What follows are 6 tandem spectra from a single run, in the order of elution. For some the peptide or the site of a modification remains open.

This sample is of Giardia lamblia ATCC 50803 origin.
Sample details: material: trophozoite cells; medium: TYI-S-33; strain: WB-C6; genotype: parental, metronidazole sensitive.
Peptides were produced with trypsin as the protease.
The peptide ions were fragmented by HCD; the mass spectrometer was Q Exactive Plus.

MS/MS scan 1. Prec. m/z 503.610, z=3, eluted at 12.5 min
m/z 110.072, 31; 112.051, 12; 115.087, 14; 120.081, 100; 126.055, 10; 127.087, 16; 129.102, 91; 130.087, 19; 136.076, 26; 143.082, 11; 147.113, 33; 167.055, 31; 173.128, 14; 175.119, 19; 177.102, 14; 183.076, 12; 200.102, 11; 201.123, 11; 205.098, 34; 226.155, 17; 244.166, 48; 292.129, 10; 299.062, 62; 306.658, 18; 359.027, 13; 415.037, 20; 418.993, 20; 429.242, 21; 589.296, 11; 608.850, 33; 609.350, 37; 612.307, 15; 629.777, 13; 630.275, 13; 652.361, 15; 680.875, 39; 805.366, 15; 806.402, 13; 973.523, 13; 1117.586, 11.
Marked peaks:
147.113  y1
244.166  y2
608.850  y11²⁺
652.361  y12²⁺
680.875  y13²⁺
205.098  b2
292.129  b3
129.102  y1-H2O
130.087  y1-NH3
226.155  y2-H2O
177.102  a2
110.072  immonium H
120.081  immonium F
609.350  y11²⁺ iso1
Top hit: FGSPGRPNSHVKPK selected as M+1, highly likely

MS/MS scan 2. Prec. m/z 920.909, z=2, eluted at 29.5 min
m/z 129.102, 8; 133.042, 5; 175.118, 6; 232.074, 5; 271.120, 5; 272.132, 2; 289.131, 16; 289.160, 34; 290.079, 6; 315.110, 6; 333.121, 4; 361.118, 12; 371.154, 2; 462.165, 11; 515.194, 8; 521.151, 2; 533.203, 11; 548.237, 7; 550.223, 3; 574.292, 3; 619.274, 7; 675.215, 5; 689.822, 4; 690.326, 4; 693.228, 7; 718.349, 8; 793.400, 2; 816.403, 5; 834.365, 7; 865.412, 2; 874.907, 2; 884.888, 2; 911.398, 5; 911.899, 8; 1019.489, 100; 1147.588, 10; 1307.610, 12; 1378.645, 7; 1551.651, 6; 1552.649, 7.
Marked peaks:
175.118  y1
289.160  y2
548.237  y5
619.274  y6
718.349  y7
865.412  y8
1019.489  y10
1147.588  y11
574.292  y11²⁺
1307.610  y12
1378.645  y13
689.822  y13²⁺
834.365  y15²⁺
884.888  y16²⁺
333.121  b3
462.165  b4
533.203  b5
693.228  b6
1551.651  b15
272.132  y2-NH3
315.110  b3-H2O
515.194  b5-H2O
675.215  b6-H2O
911.398  precursor-H2O²⁺
911.899  precursor-NH3²⁺
232.074  int. AC(cam)
289.131  int. C(cam)K
290.079  int. C(cam)E
361.118  int. C(cam)EA
133.042  immonium C(cam)
690.326  y13²⁺ iso1
1552.649  b15 iso1
Top hit: ATC(cam)EAC(cam)KPGFVASGDNR selected as M+1, almost certain

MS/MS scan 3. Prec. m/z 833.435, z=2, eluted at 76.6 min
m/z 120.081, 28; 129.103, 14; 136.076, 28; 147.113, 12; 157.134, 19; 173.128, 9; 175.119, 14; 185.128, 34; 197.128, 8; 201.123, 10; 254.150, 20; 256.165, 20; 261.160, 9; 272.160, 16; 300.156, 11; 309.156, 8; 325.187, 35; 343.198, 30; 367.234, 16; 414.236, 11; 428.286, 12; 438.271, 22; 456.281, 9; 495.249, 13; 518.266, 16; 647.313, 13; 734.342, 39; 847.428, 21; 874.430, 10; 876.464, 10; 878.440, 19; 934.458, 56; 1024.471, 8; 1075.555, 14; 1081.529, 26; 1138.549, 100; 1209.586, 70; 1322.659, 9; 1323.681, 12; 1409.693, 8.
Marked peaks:
175.119  y1
518.266  y4
647.313  y5
734.342  y6
847.428  y7
934.458  y8
1081.529  y9
1138.549  y10
1209.586  y11
1322.659  y12
1409.693  y13
185.128  b2
256.165  b3
343.198  b4
456.281  b5
325.187  b4-H2O
438.271  b5-H2O
157.134  a2
428.286  a5
173.128  int. SL-CO
201.123  int. SL
254.150  int. LAS-H2O
272.160  int. LAS
120.081  immonium F
Top hit: ALASLAGFSISEQQSR selected as M+1, almost certain

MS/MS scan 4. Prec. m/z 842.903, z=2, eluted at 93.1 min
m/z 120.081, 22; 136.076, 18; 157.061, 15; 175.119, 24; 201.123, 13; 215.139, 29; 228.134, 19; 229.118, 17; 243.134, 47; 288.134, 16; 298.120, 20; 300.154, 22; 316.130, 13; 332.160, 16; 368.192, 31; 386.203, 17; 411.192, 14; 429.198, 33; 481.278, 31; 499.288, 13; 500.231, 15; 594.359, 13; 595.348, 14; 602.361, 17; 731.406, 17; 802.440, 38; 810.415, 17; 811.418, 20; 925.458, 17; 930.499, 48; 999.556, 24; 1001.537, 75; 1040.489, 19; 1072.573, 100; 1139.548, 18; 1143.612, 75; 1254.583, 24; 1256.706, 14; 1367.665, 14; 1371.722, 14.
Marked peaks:
175.119  y1
810.415  y6
925.458  y7
1040.489  y8
1139.548  y9
1254.583  y10
1367.665  y11
316.130  b2
386.203  y3-NH3
298.120  b2-H2O
288.134  a2
120.081  immonium F
136.076  immonium Y
811.418  y6 iso1
Top hit: EWLDVDN(deam)PYFVER selected as M+2, about even

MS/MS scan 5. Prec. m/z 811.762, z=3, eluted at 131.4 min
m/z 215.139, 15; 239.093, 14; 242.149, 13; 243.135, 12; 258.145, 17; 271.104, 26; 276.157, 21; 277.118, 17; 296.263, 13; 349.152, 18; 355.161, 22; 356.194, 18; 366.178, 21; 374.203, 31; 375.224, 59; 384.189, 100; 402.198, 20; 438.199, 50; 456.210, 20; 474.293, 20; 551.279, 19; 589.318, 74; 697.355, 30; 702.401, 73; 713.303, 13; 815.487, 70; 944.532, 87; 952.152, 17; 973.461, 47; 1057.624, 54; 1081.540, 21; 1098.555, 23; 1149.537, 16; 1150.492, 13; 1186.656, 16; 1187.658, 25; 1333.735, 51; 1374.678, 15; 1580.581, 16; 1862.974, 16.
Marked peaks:
276.157  y2
375.224  y3
474.293  y4
589.318  y5
702.401  y6
815.487  y7
944.532  y8
1057.624  y9
1186.656  y10
1333.735  y11
402.198  b5
1098.555  b12
1374.678  b14
258.145  y2-H2O
271.104  b4-H2O
384.189  b5-H2O
374.203  a5
215.139  int. TL
242.149  int. LQ
243.135  int. EI
277.118  int. FE
355.161  int. PADA
456.210  int. PADAT
1187.658  y10 iso1
Top hit: GSGSIPADATLQFEIELLDVVEK selected as M+2, almost certain

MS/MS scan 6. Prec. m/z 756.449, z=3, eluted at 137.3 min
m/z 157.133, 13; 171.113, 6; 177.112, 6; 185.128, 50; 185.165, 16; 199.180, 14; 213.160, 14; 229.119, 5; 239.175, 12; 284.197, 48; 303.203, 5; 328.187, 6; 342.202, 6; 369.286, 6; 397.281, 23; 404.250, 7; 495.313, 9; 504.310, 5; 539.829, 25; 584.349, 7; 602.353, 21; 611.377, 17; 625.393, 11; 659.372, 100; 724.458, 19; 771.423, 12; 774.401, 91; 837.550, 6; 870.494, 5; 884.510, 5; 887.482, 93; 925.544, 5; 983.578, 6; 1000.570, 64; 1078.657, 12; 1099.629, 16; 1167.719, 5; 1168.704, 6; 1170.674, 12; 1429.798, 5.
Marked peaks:
303.203  y3
404.250  y4
602.353  y6
659.372  y7
774.401  y8
887.482  y9
1000.570  y10
1099.629  y11
1170.674  y12
1429.798  y15
185.128  b2
284.197  b3
397.281  b4
611.377  b6
724.458  b7
837.550  b8
1078.657  b11-H2O
157.133  a2
369.286  a4
171.113  int. AV
185.165  int. VI-CO
213.160  int. VI
229.119  int. DI
328.187  int. IVD
342.202  int. DIL
Top hit: LAVIVDILSTAAVLIDGPTTGVK selected as M+1, almost certain